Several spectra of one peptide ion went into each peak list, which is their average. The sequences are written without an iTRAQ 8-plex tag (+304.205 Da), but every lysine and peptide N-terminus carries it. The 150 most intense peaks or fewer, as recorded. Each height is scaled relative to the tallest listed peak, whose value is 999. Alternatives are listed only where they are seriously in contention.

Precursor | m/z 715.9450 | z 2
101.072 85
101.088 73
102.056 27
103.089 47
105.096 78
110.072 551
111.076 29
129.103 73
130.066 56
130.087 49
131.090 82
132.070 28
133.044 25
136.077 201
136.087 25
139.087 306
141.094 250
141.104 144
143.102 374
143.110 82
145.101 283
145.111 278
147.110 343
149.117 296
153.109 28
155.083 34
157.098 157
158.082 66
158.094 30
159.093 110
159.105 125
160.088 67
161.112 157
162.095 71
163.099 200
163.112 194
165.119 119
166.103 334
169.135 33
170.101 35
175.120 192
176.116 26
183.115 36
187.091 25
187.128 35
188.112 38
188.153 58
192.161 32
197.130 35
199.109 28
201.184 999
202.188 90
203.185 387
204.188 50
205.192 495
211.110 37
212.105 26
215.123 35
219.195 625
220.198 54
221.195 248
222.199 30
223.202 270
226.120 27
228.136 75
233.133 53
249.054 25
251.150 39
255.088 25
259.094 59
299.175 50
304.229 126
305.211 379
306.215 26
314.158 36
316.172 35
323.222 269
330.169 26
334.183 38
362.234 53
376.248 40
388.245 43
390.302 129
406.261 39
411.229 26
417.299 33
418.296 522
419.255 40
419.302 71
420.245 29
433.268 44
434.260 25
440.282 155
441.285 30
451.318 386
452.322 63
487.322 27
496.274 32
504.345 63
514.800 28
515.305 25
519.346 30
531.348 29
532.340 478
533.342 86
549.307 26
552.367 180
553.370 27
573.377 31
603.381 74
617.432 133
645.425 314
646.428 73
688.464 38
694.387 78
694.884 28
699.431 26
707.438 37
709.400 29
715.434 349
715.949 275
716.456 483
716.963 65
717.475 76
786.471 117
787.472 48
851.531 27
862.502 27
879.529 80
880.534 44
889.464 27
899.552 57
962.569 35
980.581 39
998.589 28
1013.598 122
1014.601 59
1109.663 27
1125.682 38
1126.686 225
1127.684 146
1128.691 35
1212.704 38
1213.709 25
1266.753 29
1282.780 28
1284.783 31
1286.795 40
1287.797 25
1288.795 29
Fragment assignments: y(1) at 451.318 | y(2) at 552.367 | y(4) at 786.471 | y(5) at 899.552 | y(6) at 1013.598 | b(1) at 418.296 | b(2) at 532.340 | b(3) at 645.425 | b(5) at 879.529 | b(6) at 980.581 | b(4)-NH3 at 699.431 | b(5)-NH3 at 862.502 | b(6)-H2O at 962.569 | a(1) at 390.302 | a(2) at 504.345 | a(3) at 617.432 | a(5) at 851.531 | precursor-NH3++ at 707.438 | precursor++ at 715.949 | int NLA at 299.175 | imm Y at 136.077 | tag ion at 305.211 | tag ion M+1 at 306.215 | b(1) M+1 at 419.302 | y(1) M+1 at 452.322 | b(2) M+1 at 533.342 | y(2) M+1 at 553.370 | b(3) M+1 at 646.428 | y(4) M+1 at 787.472 | b(5) M+1 at 880.534 | y(6) M+1 at 1014.601
Peptide matches:
#1 INLAYTK - confident, 98%
Calculated mass: 1429.8754 Da; Intensity explained: 25%; Cleavages seen: 5 of 6; Order taken from the database: A4-Y5

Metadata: The biological source of the sample is Escherichia coli. The peptide ions were fragmented by HCD.